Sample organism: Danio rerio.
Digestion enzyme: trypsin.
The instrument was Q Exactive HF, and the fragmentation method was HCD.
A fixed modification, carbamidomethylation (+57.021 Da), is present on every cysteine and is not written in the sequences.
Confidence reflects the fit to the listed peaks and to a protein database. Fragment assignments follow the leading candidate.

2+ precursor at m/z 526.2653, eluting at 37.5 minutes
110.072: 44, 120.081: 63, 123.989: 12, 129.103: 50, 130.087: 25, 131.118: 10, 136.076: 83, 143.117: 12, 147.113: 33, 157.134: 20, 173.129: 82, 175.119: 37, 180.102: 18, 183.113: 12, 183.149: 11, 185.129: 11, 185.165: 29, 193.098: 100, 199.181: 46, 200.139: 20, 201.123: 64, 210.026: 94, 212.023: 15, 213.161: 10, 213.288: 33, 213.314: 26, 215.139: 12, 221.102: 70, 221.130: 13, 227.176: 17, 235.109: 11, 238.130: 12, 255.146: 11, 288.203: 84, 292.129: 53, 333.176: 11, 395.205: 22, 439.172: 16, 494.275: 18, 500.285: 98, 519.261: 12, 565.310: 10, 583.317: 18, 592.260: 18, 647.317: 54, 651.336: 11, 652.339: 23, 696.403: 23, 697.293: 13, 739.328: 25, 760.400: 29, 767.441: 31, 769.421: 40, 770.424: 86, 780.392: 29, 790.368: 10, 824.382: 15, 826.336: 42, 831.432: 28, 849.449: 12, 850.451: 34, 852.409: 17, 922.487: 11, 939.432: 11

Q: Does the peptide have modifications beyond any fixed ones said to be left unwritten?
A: Yes, it has oxidation on M5.

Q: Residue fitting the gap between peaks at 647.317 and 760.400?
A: Gap of 113.083 observed, consistent with residue mass 113.084 for leucine or isoleucine (L/I).

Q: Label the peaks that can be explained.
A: 175.119 y1 | 288.203 y2 | 500.285 y4 | 647.317 y5 | 760.400 y6 | 831.432 y7 | 292.129 b3 | 583.317 y5-CH4SO | 696.403 y6-CH4SO | 767.441 y7-CH4SO | 193.098 a2 | 136.076 Y immonium

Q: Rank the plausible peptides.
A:
* GYALM[Oxidation]PDLR (99%)

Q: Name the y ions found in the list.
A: y1, y2, y4, y5, y6 and y7.

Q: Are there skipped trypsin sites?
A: None.

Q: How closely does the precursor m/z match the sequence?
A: We calculate m/z 526.2657, so the error is -0.7 ppm.

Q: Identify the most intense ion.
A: m/z 193.098 is identified as a2, representing the first 2 residues (GY), charge 1+, minus CO.